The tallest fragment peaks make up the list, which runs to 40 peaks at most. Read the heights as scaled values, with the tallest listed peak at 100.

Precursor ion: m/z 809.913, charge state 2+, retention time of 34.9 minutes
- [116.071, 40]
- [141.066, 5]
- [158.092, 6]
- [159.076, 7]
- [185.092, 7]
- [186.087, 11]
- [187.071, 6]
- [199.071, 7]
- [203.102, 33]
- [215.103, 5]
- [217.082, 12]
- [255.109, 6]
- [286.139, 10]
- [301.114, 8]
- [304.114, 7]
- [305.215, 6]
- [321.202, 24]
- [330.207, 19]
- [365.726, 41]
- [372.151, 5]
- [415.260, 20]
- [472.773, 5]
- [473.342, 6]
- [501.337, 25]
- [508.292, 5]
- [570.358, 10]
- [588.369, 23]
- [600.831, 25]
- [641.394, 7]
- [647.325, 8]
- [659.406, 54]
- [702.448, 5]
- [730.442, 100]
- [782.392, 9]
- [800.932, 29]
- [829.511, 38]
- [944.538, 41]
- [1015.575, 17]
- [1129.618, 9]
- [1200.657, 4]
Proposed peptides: {"(tmtpro)-PVSAAVDANASESP": "almost certain, 99%"}
Modifications: a TMTpro tag on the N-terminus | Molecular formula: C62[13C]7H112N16[15N]2O26 | Calculated mass: 1617.8171 Da | Cleavages seen: 11 of 13 | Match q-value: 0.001 | Protein: Golgi reassembly-stacking protein 2 (GORASP2, Q9H8Y8) | Precursor neutral mass: 1617.811 Da | Order not shown by the fragments: P1-V2, S11-E12
Fragment matches: 116.071: y1; 141.066: internal SA-H2O; 158.092: internal AN-CO; 159.076: internal SA; 185.092: y2-H2O; 186.087: internal AN; 187.071: internal DA; 199.071: internal SE-H2O; 203.102: y2; 215.103: internal VD; 217.082: internal SE; 286.139: internal AVD; 301.114: internal DAN; 304.114: internal SES; 305.215: whole tag; 372.151: internal DANA; 473.342: a2; 501.337: b2; 570.358: b3-H2O; 588.369: b3; 641.394: b4-H2O; 659.406: b4; 702.448: a5; 730.442: b5; 829.511: b6; 944.538: b7; 1015.575: b8; 1129.618: b9; 1200.657: b10

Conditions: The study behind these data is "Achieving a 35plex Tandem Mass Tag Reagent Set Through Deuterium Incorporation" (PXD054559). Sample from Homo sapiens. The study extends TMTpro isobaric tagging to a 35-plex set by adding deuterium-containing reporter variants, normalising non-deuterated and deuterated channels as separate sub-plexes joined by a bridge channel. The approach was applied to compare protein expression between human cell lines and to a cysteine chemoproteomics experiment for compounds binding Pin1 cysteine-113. Sample details: material: cells. Cleavage enzyme: trypsin. These are HCD spectra.